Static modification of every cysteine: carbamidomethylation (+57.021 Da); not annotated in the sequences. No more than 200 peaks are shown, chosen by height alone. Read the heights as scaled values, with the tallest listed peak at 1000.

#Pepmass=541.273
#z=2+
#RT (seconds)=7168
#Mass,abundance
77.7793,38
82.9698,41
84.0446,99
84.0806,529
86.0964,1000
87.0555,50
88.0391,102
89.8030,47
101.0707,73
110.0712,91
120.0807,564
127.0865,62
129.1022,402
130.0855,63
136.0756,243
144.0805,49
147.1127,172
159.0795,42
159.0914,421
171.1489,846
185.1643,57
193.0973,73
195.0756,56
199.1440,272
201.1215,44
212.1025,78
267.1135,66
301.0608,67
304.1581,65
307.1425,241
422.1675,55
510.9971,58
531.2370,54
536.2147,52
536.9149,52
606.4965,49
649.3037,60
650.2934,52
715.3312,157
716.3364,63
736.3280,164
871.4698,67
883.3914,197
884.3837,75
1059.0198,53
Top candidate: VVFSINDCK
Confidence: secure
Alternative assignments: none close
Theoretical neutral mass: 1080.5274 Da | Intensity explained: 67% | Bonds covered: 7 of 8 | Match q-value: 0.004 | Peptide ends: one end was not made by the enzyme
Interpreted peaks: 84.0806 [imm K-NH3], 86.0964 [imm L/I], 87.0555 [imm N], 88.0391 [imm D], 120.0807 [imm F], 129.1022 [y1-H2O], 130.0855 [y1-NH3], 147.1127 [y1], 171.1489 [a2], 199.1440 [b2], 201.1215 [int SI], 307.1425 [y2], 422.1675 [y3], 536.2147 [y4], 649.3037 [y5], 736.3280 [y6], 883.3914 [y7]

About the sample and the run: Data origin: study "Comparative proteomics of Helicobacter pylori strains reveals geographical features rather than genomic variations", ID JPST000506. Conditions of this sample: organism: Helicobacter pylori. Peptides were generated by digestion with trypsin.